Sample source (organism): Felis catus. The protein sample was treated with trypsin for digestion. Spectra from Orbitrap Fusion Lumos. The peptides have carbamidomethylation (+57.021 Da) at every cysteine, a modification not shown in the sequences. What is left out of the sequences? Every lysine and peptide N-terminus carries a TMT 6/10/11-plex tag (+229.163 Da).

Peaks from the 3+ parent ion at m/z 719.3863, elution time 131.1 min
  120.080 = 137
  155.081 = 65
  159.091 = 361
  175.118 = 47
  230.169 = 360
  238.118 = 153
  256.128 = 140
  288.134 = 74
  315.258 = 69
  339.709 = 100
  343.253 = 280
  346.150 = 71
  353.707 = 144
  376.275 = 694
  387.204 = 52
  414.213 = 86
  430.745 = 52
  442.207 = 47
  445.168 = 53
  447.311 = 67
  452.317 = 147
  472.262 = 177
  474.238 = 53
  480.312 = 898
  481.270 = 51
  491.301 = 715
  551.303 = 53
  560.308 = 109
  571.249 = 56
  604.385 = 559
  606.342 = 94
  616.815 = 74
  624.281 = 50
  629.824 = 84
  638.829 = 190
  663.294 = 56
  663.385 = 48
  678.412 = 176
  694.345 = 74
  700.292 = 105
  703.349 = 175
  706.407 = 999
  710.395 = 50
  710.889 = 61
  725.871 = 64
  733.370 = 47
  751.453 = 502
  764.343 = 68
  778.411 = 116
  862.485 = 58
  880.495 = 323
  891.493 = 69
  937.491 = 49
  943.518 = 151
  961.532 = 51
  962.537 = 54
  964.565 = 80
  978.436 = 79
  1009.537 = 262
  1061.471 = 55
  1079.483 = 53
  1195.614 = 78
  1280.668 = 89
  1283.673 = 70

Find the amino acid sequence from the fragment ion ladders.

Precursor: m/z 719.3863; charge: 3+; neutral mass: 2155.137 Da.

y series from the C-terminal end, starting value H2O + H+ (19.018):
y1 376.275: +357.257 = K(+229.16)
y2 491.301: +115.026 = D
y3 604.385: +113.084 = L/I
y4 751.453: +147.068 = F
y5 880.495: +129.042 = E
y6 1009.537: +129.042 = E
y7 1195.614: +186.077 = W
MH+ - last y ion: 960.53 = a stretch of undetermined residues

The b ions, taken from the N-terminus, build up from a proton (1.007):
b1 343.253: +342.246 = L/I with the terminal +229.16
b2 480.312: +137.059 = H
b4 706.407: +226.095 = possibly E + P
b(n) 961.532: +255.125 = a stretch of undetermined residues

Sequence with mass gaps: LH{226.095}{255.125}WEEFLDK. Mass does not tell L from I, so L stands for either.

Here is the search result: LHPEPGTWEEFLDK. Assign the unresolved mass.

226.095 Da is PE, whose residues add up to 226.095.
255.125 Da is PGT, whose residues add up to 255.122.
The peptide's calculated mass is 2155.136 Da.

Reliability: 0.99
Peak labels: 376.275 (y1 +K), 491.301 (y2 +D), 604.385 (y3 +L), 751.453 (y4 +F), 880.495 (y5 +E), 1009.537 (y6 +E), 1195.614 (y7 +W), 725.871 (y10^2 +PGT), 343.253 (b1 +L), 480.312 (b2 +H), 706.407 (b4 +PE), 353.707 (b4^2), 430.745 (b6^2 +PG), 961.532 (b7 +T), 481.270 (b7^2), 638.829 (b9^2 +WE), 703.349 (b10^2 +E), 862.485 (y5-18), 943.518 (b7-18), 472.262 (b7-18^2), 629.824 (b9-18^2), 694.345 (b10-18^2), 315.258 (a1), 452.317 (a2), 678.412 (a4), 155.081 (internal PG), 238.118 (internal PGT-18), 256.128 (internal PGT), 288.134 (internal TW), 442.207 (internal PGTW), 445.168 (internal WEE), 571.249 (internal PGTWE), 700.292 (internal PGTWEE), 120.080 (imm(F)), 159.091 (imm(W)), 230.169 (tag ion), 962.537 (b7 13C)